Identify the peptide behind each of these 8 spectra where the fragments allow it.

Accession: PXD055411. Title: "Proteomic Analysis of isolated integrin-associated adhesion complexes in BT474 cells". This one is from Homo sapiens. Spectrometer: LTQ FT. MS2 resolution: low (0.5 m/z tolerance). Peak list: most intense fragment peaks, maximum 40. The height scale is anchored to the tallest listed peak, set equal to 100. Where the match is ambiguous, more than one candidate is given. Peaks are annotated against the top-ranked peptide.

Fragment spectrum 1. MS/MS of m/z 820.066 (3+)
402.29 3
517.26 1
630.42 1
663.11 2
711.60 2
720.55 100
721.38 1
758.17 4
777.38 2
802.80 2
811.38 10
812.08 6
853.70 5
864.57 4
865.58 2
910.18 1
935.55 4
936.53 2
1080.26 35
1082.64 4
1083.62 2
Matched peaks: no assignments
Hits: no reliable match

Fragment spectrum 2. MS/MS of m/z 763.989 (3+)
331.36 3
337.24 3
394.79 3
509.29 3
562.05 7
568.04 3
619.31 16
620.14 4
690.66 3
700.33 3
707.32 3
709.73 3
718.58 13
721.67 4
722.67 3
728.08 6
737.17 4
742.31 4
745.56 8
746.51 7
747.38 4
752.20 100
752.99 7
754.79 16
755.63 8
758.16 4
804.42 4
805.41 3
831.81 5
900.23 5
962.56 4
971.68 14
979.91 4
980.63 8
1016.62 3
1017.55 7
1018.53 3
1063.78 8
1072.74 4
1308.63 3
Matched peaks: no assignments
Hits: no reliable match

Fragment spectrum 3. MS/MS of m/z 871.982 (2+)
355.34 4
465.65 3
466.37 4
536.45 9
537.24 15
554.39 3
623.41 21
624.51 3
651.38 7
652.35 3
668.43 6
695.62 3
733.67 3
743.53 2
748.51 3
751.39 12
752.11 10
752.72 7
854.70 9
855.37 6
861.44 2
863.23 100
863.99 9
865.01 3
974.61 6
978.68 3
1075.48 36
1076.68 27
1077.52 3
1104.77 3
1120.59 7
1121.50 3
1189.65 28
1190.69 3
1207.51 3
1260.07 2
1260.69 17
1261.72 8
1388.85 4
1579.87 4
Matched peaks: no assignments
Hits: no confident match

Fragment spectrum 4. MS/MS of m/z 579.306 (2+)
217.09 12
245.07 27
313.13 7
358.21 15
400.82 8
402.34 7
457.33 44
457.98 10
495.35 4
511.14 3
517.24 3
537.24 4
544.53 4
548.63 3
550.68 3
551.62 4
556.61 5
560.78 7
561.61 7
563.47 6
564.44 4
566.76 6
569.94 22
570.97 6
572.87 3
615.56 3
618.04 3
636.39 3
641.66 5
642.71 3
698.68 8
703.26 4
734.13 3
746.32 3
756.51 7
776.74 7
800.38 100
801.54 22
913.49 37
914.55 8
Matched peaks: no assignments
Hits: not identified

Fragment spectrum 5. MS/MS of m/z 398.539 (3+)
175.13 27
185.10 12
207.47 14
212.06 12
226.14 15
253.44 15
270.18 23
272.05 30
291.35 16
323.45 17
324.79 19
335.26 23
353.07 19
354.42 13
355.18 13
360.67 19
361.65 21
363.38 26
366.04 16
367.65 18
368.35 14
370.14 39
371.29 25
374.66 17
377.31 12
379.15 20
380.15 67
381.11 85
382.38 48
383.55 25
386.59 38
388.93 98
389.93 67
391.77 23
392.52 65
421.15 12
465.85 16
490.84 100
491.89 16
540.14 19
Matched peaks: no assignments
Hits: unidentified

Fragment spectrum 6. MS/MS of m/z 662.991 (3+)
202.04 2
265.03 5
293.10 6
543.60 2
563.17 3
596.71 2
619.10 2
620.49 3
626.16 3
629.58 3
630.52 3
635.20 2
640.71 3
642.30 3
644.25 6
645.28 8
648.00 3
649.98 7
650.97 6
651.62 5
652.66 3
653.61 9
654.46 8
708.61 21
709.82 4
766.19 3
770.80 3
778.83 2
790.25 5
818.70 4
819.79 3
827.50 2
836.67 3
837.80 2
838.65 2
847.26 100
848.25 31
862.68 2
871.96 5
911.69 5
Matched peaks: no assignments
Hits: no peptide assigned

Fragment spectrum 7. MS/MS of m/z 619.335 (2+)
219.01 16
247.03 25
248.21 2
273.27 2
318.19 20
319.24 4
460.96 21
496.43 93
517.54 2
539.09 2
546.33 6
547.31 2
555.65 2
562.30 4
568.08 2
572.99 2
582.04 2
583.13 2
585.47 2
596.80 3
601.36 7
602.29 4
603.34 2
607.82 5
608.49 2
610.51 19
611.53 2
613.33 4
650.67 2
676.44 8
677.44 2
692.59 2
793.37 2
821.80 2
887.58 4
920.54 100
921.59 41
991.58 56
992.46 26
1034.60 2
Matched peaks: no assignments
Hits: no confident match

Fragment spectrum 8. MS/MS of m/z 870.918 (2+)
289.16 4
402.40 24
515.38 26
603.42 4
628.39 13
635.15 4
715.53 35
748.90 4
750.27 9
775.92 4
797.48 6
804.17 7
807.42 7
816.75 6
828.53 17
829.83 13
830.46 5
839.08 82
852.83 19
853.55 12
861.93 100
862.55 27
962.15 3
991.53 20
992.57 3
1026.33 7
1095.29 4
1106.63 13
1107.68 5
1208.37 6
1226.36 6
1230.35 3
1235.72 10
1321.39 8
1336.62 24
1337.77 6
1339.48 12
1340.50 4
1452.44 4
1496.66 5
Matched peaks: no assignments
Hits: unidentified